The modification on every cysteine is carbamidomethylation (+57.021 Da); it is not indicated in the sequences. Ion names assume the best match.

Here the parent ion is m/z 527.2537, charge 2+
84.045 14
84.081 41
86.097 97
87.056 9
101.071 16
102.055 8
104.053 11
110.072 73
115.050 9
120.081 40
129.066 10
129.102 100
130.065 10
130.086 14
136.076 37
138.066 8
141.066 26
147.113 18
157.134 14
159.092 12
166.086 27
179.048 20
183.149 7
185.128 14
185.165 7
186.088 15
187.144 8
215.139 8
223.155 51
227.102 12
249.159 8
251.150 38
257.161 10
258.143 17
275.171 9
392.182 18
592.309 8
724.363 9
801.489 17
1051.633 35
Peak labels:
y1 +F: 166.086
y3 +PE: 392.182
y6 +GFK: 724.363
b2 +GG: 115.050
b3 +A: 186.088
a2: 87.056
immonium E-H2O: 84.045
immonium K-NH3: 84.081
immonium E: 102.055
immonium F: 120.081
Match: GGAGSGFKPEF
Confidence: moderate
Neutral mass: 1052.493 Da

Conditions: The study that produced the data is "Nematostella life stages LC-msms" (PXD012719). Sample species: Nematostella vectensis. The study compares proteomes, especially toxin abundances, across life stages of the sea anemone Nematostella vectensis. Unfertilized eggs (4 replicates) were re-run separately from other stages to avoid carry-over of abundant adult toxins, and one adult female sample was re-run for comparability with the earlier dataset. Proteins were subjected to digestion with trypsin. Acquired on Q Exactive. Charge deconvolution was applied to those fragments whose charge was readable.